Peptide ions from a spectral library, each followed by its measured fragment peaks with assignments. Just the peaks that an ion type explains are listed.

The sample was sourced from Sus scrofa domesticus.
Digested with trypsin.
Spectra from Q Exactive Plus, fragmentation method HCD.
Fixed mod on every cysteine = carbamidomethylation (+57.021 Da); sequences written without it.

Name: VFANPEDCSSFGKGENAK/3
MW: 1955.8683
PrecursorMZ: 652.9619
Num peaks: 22
120.081 558 imm. F
129.102 136 y1-H2O
219.113 66 int(FA)
219.149 744 a2
227.103 69 int(PE)
247.144 583 b2
315.129 118 int(ENA)
318.180 135 b3
342.129 140 int(PED)
518.255 147 y5
650.283 200 y12^2+
703.370 92 y7
714.805 132 y13^2+
763.332 999 y14^2+
820.350 219 y15^2+
850.431 103 y8
855.869 212 y16^2+
929.400 90 y17^2+
937.466 93 y9
1024.507 81 y10
1184.523 84 y11
1299.558 74 y12
Confidence: 99%

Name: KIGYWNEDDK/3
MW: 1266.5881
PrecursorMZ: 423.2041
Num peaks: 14
102.055 94 imm. E
129.102 983 y1-H2O
130.086 311 y1-NH3
136.076 469 imm. Y
147.113 580 y1
159.092 999 imm. W
262.139 304 y2
377.167 178 y3
434.276 132 a4
462.270 191 b4
488.197 123 y4-H2O
506.209 133 y4
603.226 281 y5-NH3
620.251 253 y5
Confidence: 99%

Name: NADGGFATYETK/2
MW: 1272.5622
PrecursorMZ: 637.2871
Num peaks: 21
115.050 96 int(GG)
120.081 90 imm. F
129.102 443 y1-H2O
136.076 159 imm. Y
147.113 180 y1
158.092 999 a2
169.060 167 b2-NH3
186.087 736 b2
248.160 200 y2
265.118 81 int(TY)
283.104 105 b3-H2O
301.114 96 b3
359.192 92 y3-H2O
377.203 142 y3
540.265 268 y4
641.313 148 y5
712.349 337 y6
859.416 93 y7
916.440 134 y8
973.458 344 y9
1088.488 575 y10
Confidence: 99%

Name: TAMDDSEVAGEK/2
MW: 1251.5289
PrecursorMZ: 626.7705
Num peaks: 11
104.053 347 imm. M
129.102 133 y1-H2O
145.097 999 a2
173.092 447 b2
404.214 291 y4
503.282 143 y5
719.356 147 y7
834.379 283 y8
949.409 582 y9
1080.449 600 y10
1151.476 90 y11
Confidence: 99%